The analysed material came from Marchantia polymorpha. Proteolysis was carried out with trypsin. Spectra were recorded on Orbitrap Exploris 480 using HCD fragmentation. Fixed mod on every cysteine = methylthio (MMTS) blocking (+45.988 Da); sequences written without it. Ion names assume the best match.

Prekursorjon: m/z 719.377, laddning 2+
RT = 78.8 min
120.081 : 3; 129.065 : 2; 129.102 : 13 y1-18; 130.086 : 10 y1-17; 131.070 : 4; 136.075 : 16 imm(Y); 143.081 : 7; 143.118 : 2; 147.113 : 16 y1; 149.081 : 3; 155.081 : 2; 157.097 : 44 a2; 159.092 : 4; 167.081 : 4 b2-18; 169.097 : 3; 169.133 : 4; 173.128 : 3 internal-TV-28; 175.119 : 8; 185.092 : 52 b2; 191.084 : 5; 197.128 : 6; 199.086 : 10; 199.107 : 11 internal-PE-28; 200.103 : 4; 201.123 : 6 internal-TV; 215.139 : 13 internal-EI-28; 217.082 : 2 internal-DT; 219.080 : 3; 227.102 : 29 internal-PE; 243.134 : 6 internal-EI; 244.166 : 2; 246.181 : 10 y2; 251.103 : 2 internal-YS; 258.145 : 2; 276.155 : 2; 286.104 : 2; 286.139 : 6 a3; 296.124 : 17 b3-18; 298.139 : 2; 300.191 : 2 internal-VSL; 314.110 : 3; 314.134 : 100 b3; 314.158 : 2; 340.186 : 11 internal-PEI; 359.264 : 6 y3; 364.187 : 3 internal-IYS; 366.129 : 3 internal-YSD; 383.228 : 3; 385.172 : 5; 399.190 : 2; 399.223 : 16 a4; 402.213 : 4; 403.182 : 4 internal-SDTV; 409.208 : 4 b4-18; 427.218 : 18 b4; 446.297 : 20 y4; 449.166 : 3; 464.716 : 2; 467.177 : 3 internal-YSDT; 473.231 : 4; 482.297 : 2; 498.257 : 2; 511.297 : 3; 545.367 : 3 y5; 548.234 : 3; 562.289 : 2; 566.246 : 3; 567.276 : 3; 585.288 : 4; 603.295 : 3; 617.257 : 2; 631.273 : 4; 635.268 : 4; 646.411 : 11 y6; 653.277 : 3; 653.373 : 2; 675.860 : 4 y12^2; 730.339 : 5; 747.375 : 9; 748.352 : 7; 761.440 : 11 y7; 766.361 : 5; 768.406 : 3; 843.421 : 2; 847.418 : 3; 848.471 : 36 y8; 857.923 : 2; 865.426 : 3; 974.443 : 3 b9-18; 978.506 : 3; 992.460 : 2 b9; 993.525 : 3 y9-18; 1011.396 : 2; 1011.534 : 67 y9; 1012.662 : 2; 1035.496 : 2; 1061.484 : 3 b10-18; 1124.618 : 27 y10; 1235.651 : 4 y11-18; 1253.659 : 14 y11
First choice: SPEIYSDTVSLVK (0.99)
Modified residues: none
Monoisotopic mass: 1436.7399 Da
Bonds covered: 12 of 12
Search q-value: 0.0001
Residues whose order the peaks leave open: none